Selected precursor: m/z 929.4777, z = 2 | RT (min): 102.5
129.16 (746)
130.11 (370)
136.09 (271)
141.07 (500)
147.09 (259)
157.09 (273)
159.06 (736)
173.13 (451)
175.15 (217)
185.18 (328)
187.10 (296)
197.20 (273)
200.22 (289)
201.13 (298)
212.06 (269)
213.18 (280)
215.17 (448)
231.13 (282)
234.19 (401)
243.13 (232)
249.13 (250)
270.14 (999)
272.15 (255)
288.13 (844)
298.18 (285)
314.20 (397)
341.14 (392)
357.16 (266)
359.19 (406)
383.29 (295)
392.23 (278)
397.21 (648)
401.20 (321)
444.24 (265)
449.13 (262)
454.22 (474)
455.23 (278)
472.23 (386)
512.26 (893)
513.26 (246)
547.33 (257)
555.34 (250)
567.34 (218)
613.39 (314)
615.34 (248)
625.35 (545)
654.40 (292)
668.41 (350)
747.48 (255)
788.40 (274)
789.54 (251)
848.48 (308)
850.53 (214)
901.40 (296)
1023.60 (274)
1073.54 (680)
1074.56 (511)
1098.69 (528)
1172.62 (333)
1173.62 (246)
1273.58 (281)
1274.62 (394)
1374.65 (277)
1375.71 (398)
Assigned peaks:
y1-H2O: 129.16
imm. Y: 136.09
b2-H2O: 141.07
y1: 147.09
b2: 159.06
y2: 234.19
b3-H2O: 270.14
b3: 288.13
b4-H2O: 383.29
y3: 397.21
b4: 401.20
a5: 444.24
b5-H2O: 454.22
b5: 472.23
y4: 512.26
y4 isotope: 513.26
b6-H2O: 567.34
y5: 625.35
b7-H2O: 668.41
y6: 788.40
y15++: 850.53
y7: 901.40
y9: 1073.54
y9 isotope: 1074.56
y10: 1172.62
y10 isotope: 1173.62
y11: 1273.58
Interpretation: GTELALTVGDLYIDYSK, confident, 99%
Chemical formula: C84H132N18O29 | Error: +0.0 ppm | Explained intensity: 52% | Cleavages seen: 14 of 16 | Source protein: Glucose-6-phosphate isomerase (pgi, A0R3N9) | Location: 37-53 | Neutral mass: 1856.941 Da | Stretches of unproven order: G1-T2, G9-D10

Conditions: Sample: Mycolicibacterium smegmatis. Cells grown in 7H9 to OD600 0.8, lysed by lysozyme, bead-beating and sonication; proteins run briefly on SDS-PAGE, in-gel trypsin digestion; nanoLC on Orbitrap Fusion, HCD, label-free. Recorded for this sample: material: whole cells; medium: Middlebrook 7H9; time: mid-exponential phase (OD600 0.8); genotype: nagA deletion mutant. Digestion was done with trypsin. The mass spectrometer was Orbitrap Fusion. Fragment tolerance: 0.5 m/z.